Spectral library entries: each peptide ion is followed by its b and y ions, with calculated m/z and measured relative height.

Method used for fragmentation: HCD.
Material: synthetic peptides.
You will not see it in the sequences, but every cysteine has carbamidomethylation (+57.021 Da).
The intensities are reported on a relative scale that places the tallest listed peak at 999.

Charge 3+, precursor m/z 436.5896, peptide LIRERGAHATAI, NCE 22
(132.1019,430) <y1+>,
(203.1390,350) <y2+>,
(304.1867,30) <y3+>,
(467.2725,160) <b8++>,
(502.7910,190) <b9++>,
(553.3149,539) <b10++>,
(588.8334,999) <b11++>,
(597.8387,70) <y11++>

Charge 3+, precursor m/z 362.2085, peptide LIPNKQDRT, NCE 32
(120.0655,320) <y1+>,
(227.1754,100) <b2+>,
(276.1666,280) <y2+>,
(324.1772,80) <y5++>,
(381.1987,170) <y6++>,
(391.1936,190) <y3+>,
(429.7250,360) <y7++>,
(486.2671,30) <y8++>,
(519.2521,609) <y4+>,
(647.3471,829) <y5+>,
(761.3900,999) <y6+>

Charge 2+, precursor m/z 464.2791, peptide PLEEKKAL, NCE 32
(132.1019,290) <y1+>,
(203.1390,290) <y2+>,
(211.1441,659) <b2+>,
(331.2340,509) <y3+>,
(340.1867,270) <b3+>,
(359.2107,50) <y6++>,
(363.2133,180) <b6++>,
(398.7318,420) <b7++>,
(415.7527,340) <y7++>,
(459.3289,330) <y4+>,
(469.2293,220) <b4+>,
(588.3715,280) <y5+>,
(597.3243,200) <b5+>,
(717.4141,999) <y6+>,
(725.4192,100) <b6+>,
(796.4564,90) <b7+>,
(830.4982,719) <y7+>

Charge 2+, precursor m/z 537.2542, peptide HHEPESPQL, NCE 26
(132.1019,80) <y1+>,
(260.1605,70) <y2+>,
(275.1251,160) <b2+>,
(357.2133,659) <y3+>,
(359.1512,90) <b6++>,
(404.1677,270) <b3+>,
(407.6776,160) <b7++>,
(444.2453,110) <y4+>,
(471.7068,649) <b8++>,
(630.2631,280) <b5+>,
(670.3406,120) <y6+>,
(717.2951,999) <b6+>,
(814.3478,60) <b7+>,
(942.4064,160) <b8+>

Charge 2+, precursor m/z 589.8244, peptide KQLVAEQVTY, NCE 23
(182.0812,360) <y1+>,
(283.1288,879) <y2+>,
(370.2449,60) <b3+>,
(382.1973,60) <y3+>,
(399.2294,140) <b7++>,
(448.7636,180) <b8++>,
(469.3133,200) <b4+>,
(499.2875,599) <b9++>,
(510.2558,60) <y4+>,
(540.3504,90) <b5+>,
(639.2985,30) <y5+>,
(669.3930,120) <b6+>,
(710.3356,60) <y6+>,
(797.4516,380) <b7+>,
(809.4039,20) <y7+>,
(896.5200,999) <b8+>,
(922.4880,10) <y8+>,
(997.5677,320) <b9+>

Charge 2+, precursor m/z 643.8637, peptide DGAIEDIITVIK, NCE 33
(147.1128,120) <y1+>,
(173.0557,390) <b2+>,
(244.0928,959) <b3+>,
(260.1969,150) <y2+>,
(357.1768,100) <b4+>,
(359.2653,110) <y3+>,
(460.3130,270) <y4+>,
(486.2195,40) <b5+>,
(522.3210,10) <y9++>,
(573.3970,180) <y5+>,
(601.2464,50) <b6+>,
(686.4811,150) <y6+>,
(714.3304,40) <b7+>,
(801.5081,440) <y7+>,
(930.5506,999) <y8+>,
(1043.6346,250) <y9+>,
(1114.6718,20) <y10+>,
(1171.6932,30) <y11+>

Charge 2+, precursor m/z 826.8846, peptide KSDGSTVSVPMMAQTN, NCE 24
(133.0608,70) <y1+>,
(234.1084,220) <y2+>,
(362.1670,120) <y3+>,
(433.2041,60) <y4+>,
(545.2659,40) <b11++>,
(564.2446,60) <y5+>,
(576.2624,40) <b6+>,
(610.7861,40) <b12++>,
(646.3047,110) <b13++>,
(675.3308,200) <b7+>,
(710.3340,40) <b14++>,
(760.8578,240) <b15++>,
(762.3629,100) <b8+>,
(792.3379,949) <y7+>,
(861.4312,999) <b9+>,
(978.4383,40) <y9+>,
(1089.5245,120) <b11+>,
(1220.5649,150) <b12+>,
(1291.6021,90) <b13+>,
(1419.6606,60) <b14+>

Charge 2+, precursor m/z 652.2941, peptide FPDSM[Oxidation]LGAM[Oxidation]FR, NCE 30
(175.1190,40) <y1+>,
(245.1284,100) <b2+>,
(322.1874,40) <y2+>,
(360.1554,110) <b3+>,
(447.1874,40) <b4+>,
(469.2228,40) <y3+>,
(472.7201,20) <y8++>,
(530.2335,20) <y9++>,
(540.2599,60) <y4+>,
(578.7599,999) <y10++>,
(594.2228,50) <b5+>,
(597.2814,390) <y5+>,
(707.3069,50) <b6+>,
(710.3654,250) <y6+>,
(857.4008,70) <y7+>,
(944.4329,140) <y8+>,
(982.4009,10) <b9+>,
(1059.4598,220) <y9+>,
(1156.5126,40) <y10+>

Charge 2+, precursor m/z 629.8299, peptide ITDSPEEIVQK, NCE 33
(147.1128,170) <y1+>,
(215.1390,729) <b2+>,
(275.1714,240) <y2+>,
(330.1660,180) <b3+>,
(374.2398,450) <y3+>,
(417.1980,110) <b4+>,
(421.7346,390) <y7++>,
(465.2505,130) <y8++>,
(487.3239,220) <y4+>,
(514.2507,20) <b5+>,
(616.3665,180) <y5+>,
(643.2933,30) <b6+>,
(745.4091,110) <y6+>,
(772.3359,110) <b7+>,
(842.4618,999) <y7+>,
(885.4200,20) <b8+>,
(929.4938,490) <y8+>,
(1044.5208,919) <y9+>,
(1145.5685,529) <y10+>

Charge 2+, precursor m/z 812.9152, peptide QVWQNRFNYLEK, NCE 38
(147.1128,999) <y1+>,
(228.1343,744) <b2+>,
(276.1554,470) <y2+>,
(389.2395,333) <y3+>,
(414.2136,274) <b3+>,
(552.3028,98) <y4+>,
(812.4162,862) <b6+>,
(1073.5276,411) <b8+>,
(1083.5582,313) <y8+>,
(1211.6167,313) <y9+>,
(1236.5908,294) <b9+>,
(1397.6960,705) <y10+>

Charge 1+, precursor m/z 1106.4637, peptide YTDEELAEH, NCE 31
(156.0768,999) <y1+>,
(265.1183,210) <b2+>,
(285.1194,380) <y2+>,
(356.1565,649) <y3+>,
(380.1452,180) <b3+>,
(469.2405,480) <y4+>,
(509.1878,160) <b4+>,
(638.2304,460) <b5+>,
(727.3257,240) <y6+>,
(751.3145,170) <b6+>,
(822.3516,180) <b7+>